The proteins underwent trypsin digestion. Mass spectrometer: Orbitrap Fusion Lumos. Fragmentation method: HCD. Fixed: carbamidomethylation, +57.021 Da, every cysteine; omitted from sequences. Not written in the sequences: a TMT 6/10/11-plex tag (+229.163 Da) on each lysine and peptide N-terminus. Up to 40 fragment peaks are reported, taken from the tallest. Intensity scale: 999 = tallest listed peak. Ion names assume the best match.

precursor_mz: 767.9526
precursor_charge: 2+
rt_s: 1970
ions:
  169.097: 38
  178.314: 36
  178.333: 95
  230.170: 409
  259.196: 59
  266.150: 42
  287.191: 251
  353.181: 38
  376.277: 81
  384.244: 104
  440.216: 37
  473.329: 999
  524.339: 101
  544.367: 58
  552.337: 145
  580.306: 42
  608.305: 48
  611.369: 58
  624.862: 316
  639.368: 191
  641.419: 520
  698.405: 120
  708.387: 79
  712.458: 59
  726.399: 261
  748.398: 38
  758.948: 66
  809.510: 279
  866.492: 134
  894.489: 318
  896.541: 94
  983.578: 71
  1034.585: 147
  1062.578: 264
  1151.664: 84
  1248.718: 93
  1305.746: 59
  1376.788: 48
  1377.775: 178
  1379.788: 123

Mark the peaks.
* 376.277 = y1 +K
* 473.329 = y2 +P
* 544.367 = y3 +A
* 641.419 = y4 +P
* 712.458 = y5 +A
* 809.510 = y6 +P
* 896.541 = y7 +S
* 983.578 = y8 +S
* 1151.664 = y10 +PA
* 1248.718 = y11 +P
* 624.862 = y11(2+)
* 287.191 = b1 +G
* 384.244 = b2 +P
* 552.337 = b4 +PA
* 639.368 = b5 +S
* 726.399 = b6 +S
* 894.489 = b8 +PA
* 1062.578 = b10 +PA
* 708.387 = b6-H2O
* 259.196 = a1
* 524.339 = a4
* 611.369 = a5
* 698.405 = a6
* 866.492 = a8
* 1034.585 = a10
* 758.948 = p-H2O(2+)
* 169.097 = int(PA)
* 266.150 = int(PPA)
* 353.181 = int(PPAS)
* 440.216 = int(PPASS)
* 230.170 = whole tag

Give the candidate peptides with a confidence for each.
1. GPPASSPAPAPK - 99%

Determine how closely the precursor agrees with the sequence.
The theoretical m/z is 767.9533, which gives an error of -0.9 ppm.

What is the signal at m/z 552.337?
m/z 552.337 represents b4, namely the first 4 residues (GPPA), charge 1+.

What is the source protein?
Zyxin (ZYX, Q15942), residues 254 to 265.

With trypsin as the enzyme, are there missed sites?
No.